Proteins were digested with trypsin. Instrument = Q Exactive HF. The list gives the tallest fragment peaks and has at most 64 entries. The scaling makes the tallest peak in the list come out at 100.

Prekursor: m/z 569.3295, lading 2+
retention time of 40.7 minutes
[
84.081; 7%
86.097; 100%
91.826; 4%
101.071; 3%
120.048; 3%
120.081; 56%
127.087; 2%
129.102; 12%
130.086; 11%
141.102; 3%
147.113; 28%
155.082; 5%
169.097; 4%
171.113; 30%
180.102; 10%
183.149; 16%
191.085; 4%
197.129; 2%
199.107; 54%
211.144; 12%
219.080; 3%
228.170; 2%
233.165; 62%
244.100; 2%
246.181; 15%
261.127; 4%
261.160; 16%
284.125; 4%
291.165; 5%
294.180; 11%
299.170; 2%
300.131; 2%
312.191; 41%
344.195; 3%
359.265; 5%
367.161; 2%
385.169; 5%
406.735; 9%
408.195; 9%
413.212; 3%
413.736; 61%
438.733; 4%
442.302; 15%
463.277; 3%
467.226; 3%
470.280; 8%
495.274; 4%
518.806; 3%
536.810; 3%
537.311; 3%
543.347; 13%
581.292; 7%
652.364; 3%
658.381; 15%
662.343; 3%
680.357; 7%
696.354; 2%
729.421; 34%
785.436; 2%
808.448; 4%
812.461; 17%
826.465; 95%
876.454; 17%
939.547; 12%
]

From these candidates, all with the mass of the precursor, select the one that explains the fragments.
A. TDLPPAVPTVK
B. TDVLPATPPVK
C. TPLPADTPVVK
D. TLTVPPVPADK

C, peptide TPLPADTPVVK.

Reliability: 99%
Marked peaks:
imm(K-NH3) 84.08
imm(L/I) 86.10
y1-H2O 129.10
y1-NH3 130.09
internal PA-CO 141.10
y1 147.11
internal PA 169.10
a2 171.11
internal PL-CO 183.15
internal PV 197.13
b2 199.11
internal PL 211.14
y2-H2O 228.17
y2 246.18
internal PAD 284.13
b3-H2O 294.18
b3 312.19
internal PADT 385.17
y8++ 413.74
y4 442.30
y9++ 470.28
y10++ 518.81
y5 543.35
internal PADTPV 581.29
y6 658.38
b7 696.35
y7 729.42
y8-H2O 808.45
y8 826.47
y9 939.55